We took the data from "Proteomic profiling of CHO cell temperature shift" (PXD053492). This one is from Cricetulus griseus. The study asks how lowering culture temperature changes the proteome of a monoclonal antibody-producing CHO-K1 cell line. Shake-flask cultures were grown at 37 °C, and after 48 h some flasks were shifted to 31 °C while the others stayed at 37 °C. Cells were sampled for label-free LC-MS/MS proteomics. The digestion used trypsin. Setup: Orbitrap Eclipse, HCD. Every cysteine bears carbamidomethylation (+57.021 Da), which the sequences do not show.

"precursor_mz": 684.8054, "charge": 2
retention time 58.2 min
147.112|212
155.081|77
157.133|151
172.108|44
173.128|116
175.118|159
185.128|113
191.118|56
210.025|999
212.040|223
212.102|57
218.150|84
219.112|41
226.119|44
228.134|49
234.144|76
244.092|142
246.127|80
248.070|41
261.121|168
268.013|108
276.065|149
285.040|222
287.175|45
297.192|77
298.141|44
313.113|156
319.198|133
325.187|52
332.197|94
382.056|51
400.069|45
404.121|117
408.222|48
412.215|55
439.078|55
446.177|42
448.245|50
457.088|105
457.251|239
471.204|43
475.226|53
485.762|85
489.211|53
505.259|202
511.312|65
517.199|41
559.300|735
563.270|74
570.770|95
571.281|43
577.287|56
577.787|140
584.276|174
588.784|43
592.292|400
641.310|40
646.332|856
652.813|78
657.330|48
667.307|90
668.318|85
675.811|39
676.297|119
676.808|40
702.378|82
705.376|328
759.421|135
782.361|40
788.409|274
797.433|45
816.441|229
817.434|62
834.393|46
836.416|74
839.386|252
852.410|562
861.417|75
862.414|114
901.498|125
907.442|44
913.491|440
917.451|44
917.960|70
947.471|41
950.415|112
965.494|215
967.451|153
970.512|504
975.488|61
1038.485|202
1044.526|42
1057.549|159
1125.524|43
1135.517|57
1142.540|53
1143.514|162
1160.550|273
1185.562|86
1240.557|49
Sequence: GADCIM(ox)LSGETAK
Chance of being right: 99%
Molecular formula: C54H93N15O22S2
Monoisotopic mass: 1367.6061 Da
Error: -7.2 ppm
Intensity explained: 23%
Bonds covered: 10 of 12
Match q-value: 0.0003
Precursor neutral mass: 1367.596 Da
Specificity: one end was not made by the enzyme
Stretches of unproven order: G1-A2, G9-E10
Ion assignments: 147.112 [y1+], 218.150 [y2+], 319.198 [y3+], 505.259 [y5+], 592.292 [y6+], 705.376 [y7+], 852.410 [y8+], 965.494 [y9+], 1125.524 [y10+], 563.270 [y10++], 1240.557 [y11+], 244.092 [b3+], 404.121 [b4+], 788.409 [y8-CH4SO+], 834.393 [y8-H2O+], 901.498 [y9-CH4SO+], 652.813 [prec-CH4SO++], 676.297 [prec-NH3++]